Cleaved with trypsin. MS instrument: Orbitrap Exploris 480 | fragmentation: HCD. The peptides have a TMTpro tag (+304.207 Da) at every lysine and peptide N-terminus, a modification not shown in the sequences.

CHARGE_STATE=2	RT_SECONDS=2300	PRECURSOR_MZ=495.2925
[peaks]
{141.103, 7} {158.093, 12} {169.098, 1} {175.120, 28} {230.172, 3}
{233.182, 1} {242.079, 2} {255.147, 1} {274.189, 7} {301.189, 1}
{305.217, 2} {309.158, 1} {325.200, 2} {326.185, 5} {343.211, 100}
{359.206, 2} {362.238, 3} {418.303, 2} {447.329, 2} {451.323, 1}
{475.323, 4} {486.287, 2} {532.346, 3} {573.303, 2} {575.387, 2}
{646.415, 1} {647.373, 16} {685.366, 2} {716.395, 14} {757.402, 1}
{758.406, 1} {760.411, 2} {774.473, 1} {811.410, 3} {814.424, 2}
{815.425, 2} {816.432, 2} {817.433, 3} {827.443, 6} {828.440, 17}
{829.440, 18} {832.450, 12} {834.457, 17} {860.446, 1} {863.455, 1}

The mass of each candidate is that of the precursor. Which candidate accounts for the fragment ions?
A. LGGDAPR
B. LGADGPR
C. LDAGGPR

Candidate A: LGGDAPR. Matched b and y ions per candidate: 6 for A, 3 for B and 2 for C.

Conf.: strong
Assigned peaks:
y1: 175.120
y3: 343.211
b1: 418.303
b2: 475.323
b3: 532.346
b4: 647.373
y1-NH3: 158.093
y2-NH3: 255.147
y3-H2O: 325.200
y3-NH3: 326.185
a2: 447.329
precursor-H2O++: 486.287
int AP-CO: 141.103
int AP: 169.098
tag ion: 305.217